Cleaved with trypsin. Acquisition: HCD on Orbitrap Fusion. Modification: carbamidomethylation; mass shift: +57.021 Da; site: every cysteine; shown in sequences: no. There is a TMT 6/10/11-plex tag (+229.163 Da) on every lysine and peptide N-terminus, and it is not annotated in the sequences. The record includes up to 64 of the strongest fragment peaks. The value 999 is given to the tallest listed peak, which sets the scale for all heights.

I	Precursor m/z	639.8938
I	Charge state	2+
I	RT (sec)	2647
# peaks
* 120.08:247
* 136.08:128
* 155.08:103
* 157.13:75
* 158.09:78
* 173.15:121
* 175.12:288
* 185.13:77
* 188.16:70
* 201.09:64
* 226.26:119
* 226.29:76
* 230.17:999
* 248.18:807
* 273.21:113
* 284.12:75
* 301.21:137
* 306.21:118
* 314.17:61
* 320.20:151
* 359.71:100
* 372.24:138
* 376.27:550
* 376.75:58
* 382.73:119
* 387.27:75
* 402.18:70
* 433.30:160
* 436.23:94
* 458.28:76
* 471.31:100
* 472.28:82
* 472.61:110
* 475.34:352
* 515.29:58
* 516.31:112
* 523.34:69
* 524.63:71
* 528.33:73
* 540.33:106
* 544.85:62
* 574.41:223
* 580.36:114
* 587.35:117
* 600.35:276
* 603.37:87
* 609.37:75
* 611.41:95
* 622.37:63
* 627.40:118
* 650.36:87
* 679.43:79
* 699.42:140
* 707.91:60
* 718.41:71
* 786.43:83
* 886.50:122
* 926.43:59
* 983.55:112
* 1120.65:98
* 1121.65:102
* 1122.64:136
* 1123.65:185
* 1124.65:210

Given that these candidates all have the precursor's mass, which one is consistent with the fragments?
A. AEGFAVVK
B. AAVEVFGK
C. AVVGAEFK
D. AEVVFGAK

Option B, AAVEVFGK.

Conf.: 0.99
Marked peaks:
mz,ion
376.27,y1+ +K
433.30,y2+ +G
580.36,y3+ +F
679.43,y4+ +V
301.21,b1+ +A
372.24,b2+ +A
471.31,b3+ +V
600.35,b4+ +E
699.42,b5+ +V
273.21,a1+
120.08,imm F
230.17,intact tag